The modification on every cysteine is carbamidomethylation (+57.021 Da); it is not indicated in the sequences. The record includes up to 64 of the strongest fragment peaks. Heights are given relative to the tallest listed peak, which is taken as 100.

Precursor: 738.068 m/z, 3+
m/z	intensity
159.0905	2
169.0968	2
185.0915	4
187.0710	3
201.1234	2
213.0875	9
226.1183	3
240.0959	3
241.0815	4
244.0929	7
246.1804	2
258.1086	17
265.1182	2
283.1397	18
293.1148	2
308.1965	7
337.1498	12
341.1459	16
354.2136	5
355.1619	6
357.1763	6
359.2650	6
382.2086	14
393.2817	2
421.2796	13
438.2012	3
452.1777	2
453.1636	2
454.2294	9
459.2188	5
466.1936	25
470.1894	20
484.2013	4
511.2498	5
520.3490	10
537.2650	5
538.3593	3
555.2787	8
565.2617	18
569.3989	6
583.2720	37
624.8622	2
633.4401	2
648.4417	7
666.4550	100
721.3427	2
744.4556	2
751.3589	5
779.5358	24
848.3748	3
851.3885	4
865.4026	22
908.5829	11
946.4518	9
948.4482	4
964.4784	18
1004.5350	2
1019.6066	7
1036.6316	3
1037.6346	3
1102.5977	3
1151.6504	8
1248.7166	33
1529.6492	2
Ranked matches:
1) EPQEVPANVPDQELPPILVK (probable)
Intensity explained: 88%
Residues the ladder does not order: E1-Q3, P6-A7, P16-I17, V19-K20
Fragment ions: 169.10 = internal PA | 185.09 = internal PD-CO | 213.09 = internal PD | 226.12 = internal PQ | 240.10 = internal QE-H2O | 244.09 = internal DQ | 246.18 = y2 | 258.11 = internal QE | 283.14 = internal PAN | 308.20 = internal LPP | 337.15 = b3-H2O | 341.15 = internal PDQ | 355.16 = b3 | 357.18 = internal QEV | 359.27 = y3 | 382.21 = internal VPAN | 421.28 = internal LPPI | 454.23 = internal PQEV | 466.19 = b4-H2O | 470.19 = internal PDQE | 484.20 = b4 | 520.35 = internal PPILV | 555.28 = a5 | 565.26 = b5-H2O | 569.40 = y5 | 583.27 = b5 | 624.86 = y11 2+ | 666.46 = y6 | 751.36 = b7 | 779.54 = y7 | 848.37 = b8-NH3 | 865.40 = b8 | 908.58 = y8 | 946.45 = b9-H2O | 964.48 = b9 | 1019.61 = y9-NH3 | 1036.63 = y9 | 1037.63 = y9 isotope | 1151.65 = y10 | 1248.72 = y11

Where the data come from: The specimen is from Sordaria macrospora. Experimental condition: strain: R19027 (wild type); genotype: wild type; genome: PRJNA391581; material: mycelium; time: 7 days; medium: BMM liquid medium; method: trypsin digestion, pH 8. The proteins had been digested by trypsin.